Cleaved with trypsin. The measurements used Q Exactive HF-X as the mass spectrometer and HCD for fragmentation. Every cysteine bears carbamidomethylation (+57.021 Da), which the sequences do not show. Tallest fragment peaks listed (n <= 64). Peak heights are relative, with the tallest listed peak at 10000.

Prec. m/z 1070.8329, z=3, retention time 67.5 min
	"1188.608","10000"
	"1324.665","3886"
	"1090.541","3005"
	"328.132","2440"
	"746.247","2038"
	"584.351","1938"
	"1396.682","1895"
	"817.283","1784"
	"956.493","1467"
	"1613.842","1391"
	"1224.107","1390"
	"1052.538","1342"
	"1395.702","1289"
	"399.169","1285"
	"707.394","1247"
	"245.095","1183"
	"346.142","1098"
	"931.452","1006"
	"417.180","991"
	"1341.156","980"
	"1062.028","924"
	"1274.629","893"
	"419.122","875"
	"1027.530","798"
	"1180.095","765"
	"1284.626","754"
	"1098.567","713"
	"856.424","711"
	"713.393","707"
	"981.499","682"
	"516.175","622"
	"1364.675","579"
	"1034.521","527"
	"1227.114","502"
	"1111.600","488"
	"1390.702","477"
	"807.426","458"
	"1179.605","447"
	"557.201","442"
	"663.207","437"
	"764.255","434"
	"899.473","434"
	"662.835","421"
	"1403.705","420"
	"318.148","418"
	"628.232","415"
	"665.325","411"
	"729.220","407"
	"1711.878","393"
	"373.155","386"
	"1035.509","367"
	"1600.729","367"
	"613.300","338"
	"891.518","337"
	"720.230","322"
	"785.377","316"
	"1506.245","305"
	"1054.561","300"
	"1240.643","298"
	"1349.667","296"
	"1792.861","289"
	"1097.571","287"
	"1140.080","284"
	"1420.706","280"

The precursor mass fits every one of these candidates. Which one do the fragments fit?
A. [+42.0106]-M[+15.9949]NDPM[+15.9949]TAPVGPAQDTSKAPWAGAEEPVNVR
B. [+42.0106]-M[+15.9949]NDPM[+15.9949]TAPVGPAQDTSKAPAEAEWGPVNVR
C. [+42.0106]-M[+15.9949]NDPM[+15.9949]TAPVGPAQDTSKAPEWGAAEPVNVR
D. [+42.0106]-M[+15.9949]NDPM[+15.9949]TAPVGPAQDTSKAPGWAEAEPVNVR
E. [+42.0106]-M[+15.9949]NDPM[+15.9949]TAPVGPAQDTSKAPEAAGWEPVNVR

Choice E, [+42.0106]-M[+15.9949]NDPM[+15.9949]TAPVGPAQDTSKAPEAAGWEPVNVR.

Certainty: near certain
Peak identities:
584.351  y5
713.393  y6
899.473  y7
956.493  y8
1027.530  y9
1098.567  y10
1324.665  y12
662.835  y12²⁺
1395.702  y13
1711.878  y16
1062.028  y20²⁺
1090.541  y21²⁺
1140.080  y22²⁺
1188.608  y23²⁺
1224.107  y24²⁺
1274.629  y25²⁺
1396.682  y27²⁺
419.122  b3
516.175  b4
663.207  b5
764.255  b6
1179.605  y23-H2O²⁺
1180.095  y23-NH3²⁺
746.247  b6-H2O
817.283  b7-H2O
245.095  int PM[+15.9949]
328.132  int PM[+15.9949]T-H2O
346.142  int PM[+15.9949]T
417.180  int PM[+15.9949]TA
613.300  int PM[+15.9949]TAPV